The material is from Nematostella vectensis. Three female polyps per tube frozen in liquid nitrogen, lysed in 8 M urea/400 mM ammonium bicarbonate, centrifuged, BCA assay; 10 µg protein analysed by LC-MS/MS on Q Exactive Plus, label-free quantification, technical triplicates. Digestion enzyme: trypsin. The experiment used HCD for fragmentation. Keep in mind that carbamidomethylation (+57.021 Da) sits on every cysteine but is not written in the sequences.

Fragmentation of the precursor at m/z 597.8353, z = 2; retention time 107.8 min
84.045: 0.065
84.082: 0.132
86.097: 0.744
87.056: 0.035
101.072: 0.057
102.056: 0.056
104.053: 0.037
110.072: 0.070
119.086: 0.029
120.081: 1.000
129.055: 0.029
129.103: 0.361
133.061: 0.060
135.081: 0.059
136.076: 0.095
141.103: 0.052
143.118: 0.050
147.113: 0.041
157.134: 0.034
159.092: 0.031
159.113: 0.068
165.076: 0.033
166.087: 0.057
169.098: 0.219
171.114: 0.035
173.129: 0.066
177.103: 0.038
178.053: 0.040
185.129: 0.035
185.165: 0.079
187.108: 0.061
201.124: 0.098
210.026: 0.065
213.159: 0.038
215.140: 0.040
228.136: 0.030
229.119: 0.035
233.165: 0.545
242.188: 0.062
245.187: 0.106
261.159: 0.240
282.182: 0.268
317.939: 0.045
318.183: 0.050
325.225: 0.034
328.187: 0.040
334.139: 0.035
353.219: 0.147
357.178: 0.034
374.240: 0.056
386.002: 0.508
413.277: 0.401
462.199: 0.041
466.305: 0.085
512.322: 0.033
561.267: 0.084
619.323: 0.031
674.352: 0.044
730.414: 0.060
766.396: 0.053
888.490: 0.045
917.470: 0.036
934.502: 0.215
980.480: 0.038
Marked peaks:
- y1 +N, 133.061
- y3 +LK, 374.240
- y6 +EQV, 730.414
- b2 +FL, 261.159
- b3 +G, 318.183
- b8, 934.502
- b8-NH3, 917.470
- a2, 233.165
- internal-LG-CO, 143.118
- internal-LG, 171.114
- internal-VL-CO, 185.165
- internal-VL, 213.159
- internal-QV, 228.136
- internal-LK, 242.188
- internal-GFE, 334.139
- internal-EQV, 357.178
- internal-GFEQ, 462.199
- imm. E-H2O, 84.045
- imm. K-NH3, 84.082
- imm. L/I, 86.097
- imm. N, 87.056
- imm. Q, 101.072
- imm. E, 102.056
- imm. F, 120.081
First choice: FLGFEQVLKN (55%)
Precursor neutral mass: 1193.656 Da